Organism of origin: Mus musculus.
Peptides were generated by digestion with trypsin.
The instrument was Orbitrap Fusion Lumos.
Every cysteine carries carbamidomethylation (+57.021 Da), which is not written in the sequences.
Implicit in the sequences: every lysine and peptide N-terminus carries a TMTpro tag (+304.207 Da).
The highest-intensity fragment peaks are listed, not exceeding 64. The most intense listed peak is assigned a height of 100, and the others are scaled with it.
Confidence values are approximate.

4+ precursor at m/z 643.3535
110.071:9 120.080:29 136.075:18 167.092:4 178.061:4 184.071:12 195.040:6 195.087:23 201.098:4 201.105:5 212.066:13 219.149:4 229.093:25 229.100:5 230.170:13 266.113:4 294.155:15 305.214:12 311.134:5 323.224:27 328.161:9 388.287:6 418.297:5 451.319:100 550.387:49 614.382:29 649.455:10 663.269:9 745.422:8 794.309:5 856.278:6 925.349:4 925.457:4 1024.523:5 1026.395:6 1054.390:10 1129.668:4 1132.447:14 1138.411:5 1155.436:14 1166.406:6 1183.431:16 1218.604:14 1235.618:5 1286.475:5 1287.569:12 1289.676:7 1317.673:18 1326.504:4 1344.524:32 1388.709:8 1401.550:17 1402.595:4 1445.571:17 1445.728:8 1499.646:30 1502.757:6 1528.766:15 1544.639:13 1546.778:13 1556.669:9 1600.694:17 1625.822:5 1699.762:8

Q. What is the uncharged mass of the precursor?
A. Taking the proton mass 1.00728 off the m/z and then multiplying by 4 gives 2569.385 Da.

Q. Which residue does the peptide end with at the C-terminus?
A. It is lysine (K).

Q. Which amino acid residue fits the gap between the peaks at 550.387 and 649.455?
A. The spacing comes out at 99.068. That corresponds to valine (V), residue mass 99.068.

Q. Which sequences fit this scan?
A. GHVFEESQVAGTPMFVVK
Probability: 99%

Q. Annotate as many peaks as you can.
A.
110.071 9 imm. H
120.080 29 imm. F
136.075 18 n/a
167.092 4 n/a
178.061 4 n/a
184.071 12 n/a
195.040 6 n/a
195.087 23 n/a
201.098 4 n/a
201.105 5 n/a
212.066 13 n/a
219.149 4 n/a
229.093 25 n/a
229.100 5 n/a
230.170 13 n/a
266.113 4 n/a
294.155 15 n/a
305.214 12 whole tag
311.134 5 n/a
323.224 27 n/a
328.161 9 n/a
388.287 6 n/a
418.297 5 n/a
451.319 100 y1
550.387 49 y2
614.382 29 n/a
649.455 10 y3
663.269 9 n/a
745.422 8 n/a
794.309 5 n/a
856.278 6 n/a
925.349 4 n/a
925.457 4 n/a
1024.523 5 n/a
1026.395 6 n/a
1054.390 10 n/a
1129.668 4 n/a
1132.447 14 n/a
1138.411 5 n/a
1155.436 14 n/a
1166.406 6 n/a
1183.431 16 n/a
1218.604 14 b8
1235.618 5 n/a
1286.475 5 n/a
1287.569 12 n/a
1289.676 7 a9
1317.673 18 b9
1326.504 4 n/a
1344.524 32 n/a
1388.709 8 b10
1401.550 17 n/a
1402.595 4 n/a
1445.571 17 n/a
1445.728 8 b11
1499.646 30 n/a
1502.757 6 n/a
1528.766 15 b12-H2O
1544.639 13 n/a
1546.778 13 b12
1556.669 9 n/a
1600.694 17 n/a
1625.822 5 b13-H2O
1699.762 8 n/a

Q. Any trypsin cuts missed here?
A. None were missed.

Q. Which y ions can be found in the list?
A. y1, y2 and y3.

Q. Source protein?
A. Elongation factor 2 (Eef2, P58252), residues 768 to 785.